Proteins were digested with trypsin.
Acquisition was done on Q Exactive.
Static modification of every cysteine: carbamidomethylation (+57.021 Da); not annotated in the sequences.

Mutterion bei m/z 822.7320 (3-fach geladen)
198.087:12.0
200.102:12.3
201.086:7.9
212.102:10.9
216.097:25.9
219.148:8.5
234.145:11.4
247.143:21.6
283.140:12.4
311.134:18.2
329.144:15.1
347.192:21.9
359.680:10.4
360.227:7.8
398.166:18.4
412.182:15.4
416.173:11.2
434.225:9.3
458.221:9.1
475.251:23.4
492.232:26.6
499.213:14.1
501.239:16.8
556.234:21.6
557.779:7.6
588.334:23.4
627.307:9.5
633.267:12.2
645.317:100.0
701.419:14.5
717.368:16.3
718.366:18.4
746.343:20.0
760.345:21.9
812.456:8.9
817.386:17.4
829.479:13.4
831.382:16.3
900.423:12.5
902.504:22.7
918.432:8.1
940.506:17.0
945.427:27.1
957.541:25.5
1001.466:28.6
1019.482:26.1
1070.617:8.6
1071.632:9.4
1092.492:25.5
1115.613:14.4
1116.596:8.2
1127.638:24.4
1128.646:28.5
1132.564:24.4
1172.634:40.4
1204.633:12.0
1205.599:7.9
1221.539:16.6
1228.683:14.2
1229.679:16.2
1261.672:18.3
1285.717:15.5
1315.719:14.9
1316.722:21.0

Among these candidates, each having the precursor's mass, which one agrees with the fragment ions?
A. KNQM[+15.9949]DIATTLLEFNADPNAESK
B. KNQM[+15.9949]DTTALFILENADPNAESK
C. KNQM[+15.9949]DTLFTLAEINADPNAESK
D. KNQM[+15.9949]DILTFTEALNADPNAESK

It is A, KNQM[+15.9949]DIATTLLEFNADPNAESK.

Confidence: very strong
Matched peaks: 234.15 (y2) | 283.14 (int PNA) | 398.17 (int NADP) | 412.18 (int PNAE) | 434.23 (y4) | 499.21 (int PNAES) | 501.24 (b9-H2O²⁺) | 557.78 (b10-H2O²⁺) | 627.31 (y6-H2O) | 633.27 (b5) | 645.32 (y6) | 746.34 (b6) | 760.35 (y7) | 817.39 (b7) | 831.38 (y8) | 900.42 (b8-H2O) | 918.43 (b8) | 945.43 (y9) | 1001.47 (b9-H2O) | 1019.48 (b9) | 1092.49 (y10) | 1132.56 (b10) | 1221.54 (y11)